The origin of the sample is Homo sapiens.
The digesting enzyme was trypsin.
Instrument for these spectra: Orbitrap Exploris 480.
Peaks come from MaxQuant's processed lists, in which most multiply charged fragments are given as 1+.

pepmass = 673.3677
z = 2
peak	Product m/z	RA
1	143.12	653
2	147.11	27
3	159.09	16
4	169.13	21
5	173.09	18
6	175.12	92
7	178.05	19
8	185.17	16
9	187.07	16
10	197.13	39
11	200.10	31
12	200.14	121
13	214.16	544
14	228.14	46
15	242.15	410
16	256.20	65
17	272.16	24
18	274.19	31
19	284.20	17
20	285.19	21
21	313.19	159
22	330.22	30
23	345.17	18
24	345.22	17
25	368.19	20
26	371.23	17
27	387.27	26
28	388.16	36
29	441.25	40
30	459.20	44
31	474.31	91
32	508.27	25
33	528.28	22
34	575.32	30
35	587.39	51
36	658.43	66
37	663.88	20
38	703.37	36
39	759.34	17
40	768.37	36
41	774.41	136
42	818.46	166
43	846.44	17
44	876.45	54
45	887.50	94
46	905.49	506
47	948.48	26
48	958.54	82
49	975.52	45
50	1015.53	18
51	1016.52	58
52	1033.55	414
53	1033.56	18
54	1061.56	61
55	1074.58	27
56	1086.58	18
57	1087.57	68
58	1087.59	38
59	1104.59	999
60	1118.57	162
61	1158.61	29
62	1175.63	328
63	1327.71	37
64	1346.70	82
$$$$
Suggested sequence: (cam)-LAAQSC(cam)ALSLVR
Conf.: moderate, 80%
Measured neutral mass: 1344.721 Da
Labelled peaks:
* 143.12 = a1
* 175.12 = y1
* 200.10 = int(AQ)
* 214.16 = a2
* 242.15 = b2
* 272.16 = int(ALS)
* 274.19 = y2
* 285.19 = a3
* 313.19 = b3
* 387.27 = y3
* 441.25 = b4
* 474.31 = y4
* 508.27 = y9-H2O++
* 528.28 = b5
* 587.39 = y5
* 658.43 = y6
* 818.46 = y7
* 905.49 = y8
* 1015.53 = y9-H2O
* 1016.52 = y9-NH3
* 1033.55 = y9
* 1086.58 = y10-H2O
* 1087.57 = y10-NH3
* 1104.59 = y10
* 1158.61 = y11-NH3
* 1175.63 = y11